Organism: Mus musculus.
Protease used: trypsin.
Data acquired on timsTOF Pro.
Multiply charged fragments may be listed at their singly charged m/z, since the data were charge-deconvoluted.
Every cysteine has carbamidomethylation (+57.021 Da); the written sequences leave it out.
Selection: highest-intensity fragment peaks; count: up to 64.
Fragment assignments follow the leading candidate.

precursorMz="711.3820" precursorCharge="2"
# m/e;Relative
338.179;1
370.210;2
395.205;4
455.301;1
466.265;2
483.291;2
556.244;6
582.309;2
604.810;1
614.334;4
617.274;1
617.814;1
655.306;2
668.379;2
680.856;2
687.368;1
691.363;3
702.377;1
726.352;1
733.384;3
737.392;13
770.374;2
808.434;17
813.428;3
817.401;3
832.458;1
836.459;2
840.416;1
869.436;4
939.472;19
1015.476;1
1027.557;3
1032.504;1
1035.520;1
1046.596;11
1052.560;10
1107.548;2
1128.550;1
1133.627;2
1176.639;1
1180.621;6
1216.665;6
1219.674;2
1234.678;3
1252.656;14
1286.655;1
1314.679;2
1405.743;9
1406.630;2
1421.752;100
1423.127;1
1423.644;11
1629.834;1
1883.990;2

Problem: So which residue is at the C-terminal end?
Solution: The residue is arginine (R).

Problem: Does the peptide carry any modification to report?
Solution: Yes, the peptide bears hydroxyisobutyrylation on K9.

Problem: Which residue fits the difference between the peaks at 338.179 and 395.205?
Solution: The interval measures 57.026 and matches glycine (G), residue mass 57.021.

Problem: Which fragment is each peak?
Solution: 338.179 is y2, 395.205 is y3, 737.392 is y5, 808.434 is y6, 939.472 is y7, 1052.560 is y8, 1180.621 is y9, 370.210 is b4, 483.291 is b5, 614.334 is b6, 813.428 is b8, 1027.557 is b9, 1035.520 is y8-NH3, 617.814 is y10-NH3(2+), 466.265 is b5-NH3, 455.301 is a5, 702.377 is prec-H2O(2+), 1421.752 is prec

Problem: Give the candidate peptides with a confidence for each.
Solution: AVAQLMAQK(hib)GYR - very likely, 90%

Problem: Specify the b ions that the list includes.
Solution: b4, b5, b6, b8 and b9.

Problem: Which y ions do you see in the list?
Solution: y2, y3, y5, y6, y7, y8 and y9.